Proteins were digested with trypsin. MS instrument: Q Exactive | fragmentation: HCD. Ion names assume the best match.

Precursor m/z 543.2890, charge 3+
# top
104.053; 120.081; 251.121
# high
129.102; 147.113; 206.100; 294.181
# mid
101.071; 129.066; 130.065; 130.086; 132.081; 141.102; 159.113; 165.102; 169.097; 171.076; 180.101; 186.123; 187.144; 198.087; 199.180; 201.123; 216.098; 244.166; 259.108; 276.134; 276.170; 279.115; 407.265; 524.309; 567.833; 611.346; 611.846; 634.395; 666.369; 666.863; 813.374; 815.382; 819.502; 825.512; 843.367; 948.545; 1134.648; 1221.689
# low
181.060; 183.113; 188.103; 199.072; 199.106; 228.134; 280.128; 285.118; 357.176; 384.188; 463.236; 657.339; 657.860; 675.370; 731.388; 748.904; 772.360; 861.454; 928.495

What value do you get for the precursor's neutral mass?
1626.845 Da, obtained as 3 × (m/z − 1.00728).

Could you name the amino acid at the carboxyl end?
Lysine, i.e. K.

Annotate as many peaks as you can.
147.113: y1 +K, 294.181: y2 +F, 407.265: y3 +L, 634.395: y5 +NL, 819.502: y6 +K[Carbamidomethyl], 948.545: y7 +E, 524.309: y8++ +V, 1134.648: y9 +S, 567.833: y9++, 1221.689: y10 +S, 611.346: y10++, 675.370: y11++ +Q, 748.904: y12++ +F, 279.115: b2 +MF, 129.102: y1-H2O, 130.086: y1-NH3, 276.170: y2-H2O, 666.369: y11-H2O++, 666.863: y11-NH3++, 251.121: a2, 188.103: QS-CO internal, 198.087: QS-H2O internal, 216.098: QS internal, 228.134: NL internal, 276.134: FQ internal, 101.071: immonium Q, 104.053: immonium M, 120.081: immonium F, 611.846: y10++ iso1

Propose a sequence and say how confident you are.
MFQSSVEK[Carbamidomethyl]NLLFK
Probability: 0.90
Alternative assignments: none